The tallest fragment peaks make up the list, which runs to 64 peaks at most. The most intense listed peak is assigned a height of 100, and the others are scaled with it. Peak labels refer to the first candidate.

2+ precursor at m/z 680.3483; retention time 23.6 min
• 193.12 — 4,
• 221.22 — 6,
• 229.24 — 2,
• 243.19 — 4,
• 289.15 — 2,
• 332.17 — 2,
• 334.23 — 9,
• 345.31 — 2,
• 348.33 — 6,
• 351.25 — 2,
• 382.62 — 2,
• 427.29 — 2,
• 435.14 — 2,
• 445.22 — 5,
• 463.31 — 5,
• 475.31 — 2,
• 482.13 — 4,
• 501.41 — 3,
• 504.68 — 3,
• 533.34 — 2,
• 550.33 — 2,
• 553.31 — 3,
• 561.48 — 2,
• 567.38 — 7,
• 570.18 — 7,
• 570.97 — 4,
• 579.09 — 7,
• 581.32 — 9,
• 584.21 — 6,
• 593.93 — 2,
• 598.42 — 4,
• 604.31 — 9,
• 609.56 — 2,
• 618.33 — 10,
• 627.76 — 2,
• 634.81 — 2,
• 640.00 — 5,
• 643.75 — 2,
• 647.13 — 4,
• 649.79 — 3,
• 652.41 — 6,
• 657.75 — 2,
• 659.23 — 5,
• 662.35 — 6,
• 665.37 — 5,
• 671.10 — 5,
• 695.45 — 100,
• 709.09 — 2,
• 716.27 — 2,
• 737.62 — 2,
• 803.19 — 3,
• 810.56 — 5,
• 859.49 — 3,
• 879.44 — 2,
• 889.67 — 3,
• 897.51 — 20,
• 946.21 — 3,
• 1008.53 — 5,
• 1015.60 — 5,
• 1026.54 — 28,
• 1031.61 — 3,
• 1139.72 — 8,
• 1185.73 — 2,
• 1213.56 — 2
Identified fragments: y(3) at 345.31 | y(4) at 501.41 | y(5) at 598.42 | y(6) at 695.45 | y(6) 2+ at 348.33 | y(7) at 810.56 | y(8) at 897.51 | y(9) at 1026.54 | y(10) at 1139.72 | b(2) at 221.22 | b(3) at 334.23 | b(4) at 463.31 | b(5) at 550.33 | b(6) at 665.37 | b(8) at 859.49 | b(9) at 1015.60 | b(11) at 1213.56 | y(5)-NH3 at 581.32 | y(9)-H2O at 1008.53 | b(4)-H2O at 445.22 | a(2) at 193.12
Best hit: GYIESDPPRPTK (99%)
Modified residues: none; Cleavages seen: 9 of 11

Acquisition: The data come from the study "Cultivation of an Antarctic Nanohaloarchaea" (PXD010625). Recorded for this sample: run type: fraction series; organism: Candidatus Nanohaloarchaeum antarcticus with Halorubrum lacusprofundi (enrichment co-culture); material: cells (whole cell protein extract); extract: SDS-PAGE gel slice, in-gel trypsin digest; fraction: gel slice 95-175 kDa. Enzyme: trypsin. Analysis was carried out on Orbitrap Fusion Lumos. Expect fragment mass errors of up to 0.5 m/z.